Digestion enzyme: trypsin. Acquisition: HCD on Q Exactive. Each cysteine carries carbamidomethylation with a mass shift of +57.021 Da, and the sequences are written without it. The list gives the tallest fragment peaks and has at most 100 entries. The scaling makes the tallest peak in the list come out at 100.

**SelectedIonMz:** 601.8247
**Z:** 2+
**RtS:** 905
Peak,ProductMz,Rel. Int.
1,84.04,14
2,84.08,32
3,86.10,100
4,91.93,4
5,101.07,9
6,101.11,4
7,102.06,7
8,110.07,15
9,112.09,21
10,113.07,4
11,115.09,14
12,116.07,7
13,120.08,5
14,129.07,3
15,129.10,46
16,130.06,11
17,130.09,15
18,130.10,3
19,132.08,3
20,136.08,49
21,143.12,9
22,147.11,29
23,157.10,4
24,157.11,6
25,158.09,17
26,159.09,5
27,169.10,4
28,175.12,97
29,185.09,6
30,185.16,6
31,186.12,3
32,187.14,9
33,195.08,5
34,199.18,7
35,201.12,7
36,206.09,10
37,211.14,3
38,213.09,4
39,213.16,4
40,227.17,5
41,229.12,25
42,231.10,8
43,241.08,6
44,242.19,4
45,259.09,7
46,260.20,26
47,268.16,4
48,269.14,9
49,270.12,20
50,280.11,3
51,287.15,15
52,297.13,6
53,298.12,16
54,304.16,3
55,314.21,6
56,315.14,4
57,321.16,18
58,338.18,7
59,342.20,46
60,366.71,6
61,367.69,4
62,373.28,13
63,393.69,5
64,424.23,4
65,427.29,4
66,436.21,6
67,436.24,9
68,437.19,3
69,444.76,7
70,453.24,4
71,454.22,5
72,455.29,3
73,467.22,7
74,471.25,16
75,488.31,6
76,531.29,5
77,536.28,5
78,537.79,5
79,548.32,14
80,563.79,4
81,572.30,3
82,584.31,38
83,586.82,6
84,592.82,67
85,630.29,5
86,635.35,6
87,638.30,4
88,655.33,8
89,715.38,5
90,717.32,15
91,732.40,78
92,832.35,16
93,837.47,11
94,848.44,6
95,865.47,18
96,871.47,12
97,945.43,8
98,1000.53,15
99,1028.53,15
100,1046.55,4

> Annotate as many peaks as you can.
86.10 [imm(L/I)] | 175.12 [y1] | 732.40 [y6] | 592.82 [prec-H2O 2+] | 136.08 [imm(Y)] | 112.09 [imm(R-NH3)] | 865.47 [b7] | 321.16 [y2-NH3] | 158.09 [y1-NH3] | 298.12 [b2-NH3] | 471.25 [b3] | 1000.53 [a8] | 287.15 [a2] | 1028.53 [b8] | 84.04 [imm(Q-NH3)] | 548.32 [y4] | 871.47 [y7-NH3] | 837.47 [a7] | 101.07 [a1] | 436.24 [y7-NH3 2+] | 655.33 [b5] | 444.76 [y7 2+] | 338.18 [y2] | 366.71 [y6 2+] | 848.44 [b7-NH3] | 185.09 [int. PS] | 635.35 [y5] | 157.11 [y1-H2O] | 297.13 [b2-H2O] | 454.22 [b3-NH3] | 537.79 [y8 2+] | 531.29 [y4-NH3] | 159.09 [imm(W)] | 715.38 [y6-NH3] | 157.10 [int. PS-CO] | 315.14 [b2] | 638.30 [b5-NH3] | 424.23 [b7-H2O 2+] | 367.69 [b6-H2O 2+] | 453.24 [b3-H2O] | 211.14 [int. PL]

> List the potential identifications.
{"QWRPSPLYR": "near certain, 99%"}

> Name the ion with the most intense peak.
m/z 86.10 is imm(L/I): the immonium ion of leucine or isoleucine.

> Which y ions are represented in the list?
y1, y2, y4, y5, y6, y7 and y8.